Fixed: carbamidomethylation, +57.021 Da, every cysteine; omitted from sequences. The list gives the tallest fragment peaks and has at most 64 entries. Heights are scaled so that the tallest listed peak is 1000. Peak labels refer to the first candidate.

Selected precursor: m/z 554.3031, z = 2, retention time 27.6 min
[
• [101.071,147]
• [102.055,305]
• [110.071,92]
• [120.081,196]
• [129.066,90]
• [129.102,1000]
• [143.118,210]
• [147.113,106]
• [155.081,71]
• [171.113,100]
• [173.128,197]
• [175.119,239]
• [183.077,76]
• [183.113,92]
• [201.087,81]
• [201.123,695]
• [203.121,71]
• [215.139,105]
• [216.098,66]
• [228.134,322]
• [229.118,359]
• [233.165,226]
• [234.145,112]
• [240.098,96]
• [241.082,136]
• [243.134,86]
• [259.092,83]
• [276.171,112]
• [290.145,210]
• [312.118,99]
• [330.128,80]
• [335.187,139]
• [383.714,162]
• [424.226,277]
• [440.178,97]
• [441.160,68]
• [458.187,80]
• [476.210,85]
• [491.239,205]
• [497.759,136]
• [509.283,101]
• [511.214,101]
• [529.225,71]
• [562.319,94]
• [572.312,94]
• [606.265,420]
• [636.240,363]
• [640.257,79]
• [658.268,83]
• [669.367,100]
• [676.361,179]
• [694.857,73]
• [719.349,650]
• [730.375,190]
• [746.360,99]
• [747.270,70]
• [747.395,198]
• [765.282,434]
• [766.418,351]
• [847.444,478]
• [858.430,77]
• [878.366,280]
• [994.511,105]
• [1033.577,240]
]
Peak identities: 175.119 -> y(1), 491.239 -> y(4), 606.265 -> y(5), 719.349 -> y(6), 847.444 -> y(7), 424.226 -> y(7)^2, 994.511 -> y(8), 497.759 -> y(8)^2, 233.165 -> a(2), 101.071 -> Imm-Q, 120.081 -> Imm-F
Suggested sequence: IFKIDQMGR
Estimated probability: 99%
Molecular formula: C49H82N14O13S
Precursor mass error: +0.9 ppm
Matched intensity: 26%
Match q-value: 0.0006
Protein: Growth hormone-inducible transmembrane protein (GHITM, Q9H3K2)
Protein positions: 74-82
Observed mass: 1106.592 Da
Residues the ladder does not order: Q6-G8
Probable co-eluting peptide: QAEEAEEQANTNLSK, charge 3, m/z 554.59; its peaks: 147.113 -> y(1), 234.145 -> y(2), 458.187 -> b(4), 529.225 -> b(5), 562.319 -> y(5), 658.268 -> b(6), 676.361 -> y(6), 747.395 -> y(7)

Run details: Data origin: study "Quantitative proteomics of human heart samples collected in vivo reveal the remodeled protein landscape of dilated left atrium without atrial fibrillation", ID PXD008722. Sample from Homo sapiens. Experimental condition: material: right atrium biopsy; clinical group: mitral valve regurgitation; fraction: 5. The proteins underwent trypsin digestion. Precursors were fragmented using HCD; instrument: Q Exactive.